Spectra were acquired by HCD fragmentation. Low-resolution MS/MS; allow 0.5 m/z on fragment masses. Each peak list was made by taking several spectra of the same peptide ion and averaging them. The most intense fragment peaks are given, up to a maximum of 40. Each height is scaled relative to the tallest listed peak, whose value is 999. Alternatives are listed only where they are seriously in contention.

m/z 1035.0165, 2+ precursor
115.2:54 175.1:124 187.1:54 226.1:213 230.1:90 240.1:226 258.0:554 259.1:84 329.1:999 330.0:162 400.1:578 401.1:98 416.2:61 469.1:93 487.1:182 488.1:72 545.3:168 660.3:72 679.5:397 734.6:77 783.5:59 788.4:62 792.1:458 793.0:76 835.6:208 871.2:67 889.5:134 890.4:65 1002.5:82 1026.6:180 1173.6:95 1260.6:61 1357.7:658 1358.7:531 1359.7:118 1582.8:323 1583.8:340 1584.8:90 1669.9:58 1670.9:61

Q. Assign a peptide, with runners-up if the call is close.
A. (ac)-GSAAASPQPSGNLTQDELKR - 99%

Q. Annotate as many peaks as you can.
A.
m/z 175.1: y1+
m/z 187.1: b2+
m/z 230.1: a3+
m/z 240.1: b3-H2O+
m/z 258.0: b3+
m/z 329.1: b4+
m/z 400.1: b5+
m/z 401.1: b5+ 13C
m/z 416.2: y3+
m/z 469.1: b6-H2O+
m/z 487.1: b6+
m/z 488.1: b6+ 13C
m/z 545.3: y4+
m/z 660.3: y5+
m/z 679.5: y12++
m/z 734.6: y13-H2O++
m/z 788.4: y6+
m/z 792.1: y14++
m/z 835.6: y15++
m/z 871.2: y16++
m/z 889.5: y7+
m/z 890.4: y7+ 13C
m/z 1002.5: y8+
m/z 1173.6: y10+
m/z 1260.6: y11+
m/z 1357.7: y12+
m/z 1358.7: y12+ 13C
m/z 1582.8: y14+
m/z 1583.8: y14+ 13C
m/z 1669.9: y15+
m/z 1670.9: y15+ 13C

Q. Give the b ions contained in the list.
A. b2, b3, b4, b5 and b6.

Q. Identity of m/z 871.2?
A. At m/z 871.2: y16++, corresponding to the last 16 residues (ASPQPSGNLTQDELKR), charge 2+.

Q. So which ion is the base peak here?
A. m/z 329.1 represents b4+, namely the first 4 residues (GSAA), charge 1+.

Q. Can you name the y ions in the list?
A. y1, y3, y4, y5, y6, y7, y8, y10, y11, y12, y14, y15 and y16.